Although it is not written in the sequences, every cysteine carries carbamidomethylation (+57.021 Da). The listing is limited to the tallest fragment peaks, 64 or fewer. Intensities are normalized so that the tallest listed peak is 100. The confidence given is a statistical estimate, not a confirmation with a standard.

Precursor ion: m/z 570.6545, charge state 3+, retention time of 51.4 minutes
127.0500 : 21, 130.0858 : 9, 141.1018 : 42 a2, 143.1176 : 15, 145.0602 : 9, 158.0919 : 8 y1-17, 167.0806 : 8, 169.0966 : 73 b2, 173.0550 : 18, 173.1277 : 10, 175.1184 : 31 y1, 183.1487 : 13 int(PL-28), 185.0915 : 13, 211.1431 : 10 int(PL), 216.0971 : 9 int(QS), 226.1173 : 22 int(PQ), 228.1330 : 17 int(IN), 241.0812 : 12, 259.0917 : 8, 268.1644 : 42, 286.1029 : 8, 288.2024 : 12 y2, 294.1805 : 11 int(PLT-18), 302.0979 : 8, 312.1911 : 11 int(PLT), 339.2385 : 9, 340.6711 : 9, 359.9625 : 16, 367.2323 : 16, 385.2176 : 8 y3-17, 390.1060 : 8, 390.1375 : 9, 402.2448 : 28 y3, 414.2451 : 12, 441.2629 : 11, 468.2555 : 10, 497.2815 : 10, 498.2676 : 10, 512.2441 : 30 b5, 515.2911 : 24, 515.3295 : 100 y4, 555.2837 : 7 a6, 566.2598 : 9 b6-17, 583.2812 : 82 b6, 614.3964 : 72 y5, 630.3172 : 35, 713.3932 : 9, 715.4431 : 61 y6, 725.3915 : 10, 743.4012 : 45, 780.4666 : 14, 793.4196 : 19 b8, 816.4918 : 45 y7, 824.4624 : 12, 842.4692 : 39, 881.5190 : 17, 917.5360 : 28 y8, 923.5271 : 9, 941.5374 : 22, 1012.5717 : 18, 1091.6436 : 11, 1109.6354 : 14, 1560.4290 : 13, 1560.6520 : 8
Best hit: APQSQAPLTTTVINIR
Match probability: 0.99
Chemical formula: C74H128N22O24
Explained intensity: 55%
Bonds covered: 11 of 15
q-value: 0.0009

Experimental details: The sample was taken from Bos taurus. Sample details: strain: TBL20 (BL20 infected with Theileria annulata Hissar); material: extracellular vesicles from culture supernatant; treatment: Theileria annulata infection; time: 12 hours conditioning; medium: RPMI with 20% EV-depleted fetal calf serum; extract: ultracentrifugation EV pellet, tryptic digest. Cleavage enzyme: trypsin. Mass spectrometer: Q Exactive.